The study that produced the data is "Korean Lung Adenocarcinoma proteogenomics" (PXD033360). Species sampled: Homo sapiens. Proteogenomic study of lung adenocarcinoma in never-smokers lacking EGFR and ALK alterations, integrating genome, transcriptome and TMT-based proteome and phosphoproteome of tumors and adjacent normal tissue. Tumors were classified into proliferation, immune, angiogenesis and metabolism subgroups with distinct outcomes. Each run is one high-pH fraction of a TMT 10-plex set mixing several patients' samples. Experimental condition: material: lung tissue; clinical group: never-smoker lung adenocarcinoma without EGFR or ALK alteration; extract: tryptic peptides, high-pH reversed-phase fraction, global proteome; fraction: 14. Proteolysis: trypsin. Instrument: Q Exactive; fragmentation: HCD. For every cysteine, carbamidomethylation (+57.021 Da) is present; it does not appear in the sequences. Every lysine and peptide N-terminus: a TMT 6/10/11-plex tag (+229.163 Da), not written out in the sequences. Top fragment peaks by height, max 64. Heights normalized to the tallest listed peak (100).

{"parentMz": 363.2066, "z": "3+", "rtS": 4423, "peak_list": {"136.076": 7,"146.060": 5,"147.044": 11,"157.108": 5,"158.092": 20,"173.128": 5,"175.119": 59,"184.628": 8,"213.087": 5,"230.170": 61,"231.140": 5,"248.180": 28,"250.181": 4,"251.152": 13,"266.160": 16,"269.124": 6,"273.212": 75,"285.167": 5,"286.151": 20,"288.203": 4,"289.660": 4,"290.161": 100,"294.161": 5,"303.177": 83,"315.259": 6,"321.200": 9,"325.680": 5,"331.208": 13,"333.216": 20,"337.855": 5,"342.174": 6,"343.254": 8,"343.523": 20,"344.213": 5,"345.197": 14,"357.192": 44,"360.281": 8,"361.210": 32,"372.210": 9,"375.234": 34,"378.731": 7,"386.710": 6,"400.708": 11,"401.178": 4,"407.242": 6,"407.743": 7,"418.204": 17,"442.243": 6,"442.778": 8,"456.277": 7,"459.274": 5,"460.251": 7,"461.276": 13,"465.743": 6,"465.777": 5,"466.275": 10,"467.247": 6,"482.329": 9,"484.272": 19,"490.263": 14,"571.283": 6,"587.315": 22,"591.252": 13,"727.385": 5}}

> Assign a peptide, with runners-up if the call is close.
1) DRPDSLR: confident, 99%

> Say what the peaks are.
  175.119 y1
  288.203 y2
  375.234 y3
  490.263 y4
  587.315 y5
  294.161 y5(2+)
  372.210 y6(2+)
  345.197 b1
  251.152 b2(2+)
  357.192 b4(2+)
  400.708 b5(2+)
  157.108 y1-18
  158.092 y1-17
  484.272 b2-17
  230.170 whole tag

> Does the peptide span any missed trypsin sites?
There are none.

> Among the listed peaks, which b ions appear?
b1, b2, b4 and b5.

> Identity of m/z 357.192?
m/z 357.192 represents b4(2+), namely the first 4 residues (DRPD), charge 2+.